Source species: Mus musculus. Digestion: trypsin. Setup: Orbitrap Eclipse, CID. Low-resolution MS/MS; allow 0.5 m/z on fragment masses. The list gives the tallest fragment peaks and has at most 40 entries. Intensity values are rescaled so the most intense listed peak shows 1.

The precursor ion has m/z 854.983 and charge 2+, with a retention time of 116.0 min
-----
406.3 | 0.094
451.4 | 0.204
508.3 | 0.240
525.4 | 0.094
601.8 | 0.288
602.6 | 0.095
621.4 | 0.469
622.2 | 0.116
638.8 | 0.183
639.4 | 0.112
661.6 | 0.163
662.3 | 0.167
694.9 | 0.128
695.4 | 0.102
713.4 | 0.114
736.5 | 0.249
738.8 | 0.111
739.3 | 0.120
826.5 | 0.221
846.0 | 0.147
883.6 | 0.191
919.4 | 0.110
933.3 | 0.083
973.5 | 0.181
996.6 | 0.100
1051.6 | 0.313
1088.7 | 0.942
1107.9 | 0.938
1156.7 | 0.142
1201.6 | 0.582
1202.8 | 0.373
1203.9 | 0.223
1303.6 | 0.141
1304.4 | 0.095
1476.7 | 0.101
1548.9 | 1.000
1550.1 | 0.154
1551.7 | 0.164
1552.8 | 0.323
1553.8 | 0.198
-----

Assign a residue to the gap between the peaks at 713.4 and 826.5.
For a gap of 113.1, the match is leucine or isoleucine (L/I), with residue mass 113.1.

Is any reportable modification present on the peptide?
Affirmative: a TMTpro tag on the N-terminus, carbamidomethylation on C3 and a TMTpro tag on K9.

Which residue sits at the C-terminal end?
K, that is, lysine.

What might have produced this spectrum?
* (+304.21)-TFC(+57.02)LFDIGK(+304.21) (prob. 99%)

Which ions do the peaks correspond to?
- y1, 451.4
- y2, 508.3
- y3, 621.4
- y4, 736.5
- y5, 883.6
- y6, 996.6
- y7, 1156.7
- y8, 1303.6
- b1, 406.3
- b3, 713.4
- b4, 826.5
- b5, 973.5
- b6, 1088.7
- b7, 1201.6
- b3-H2O, 695.4
- a2, 525.4
- precursor-H2O++, 846.0
- b7 isotope, 1202.8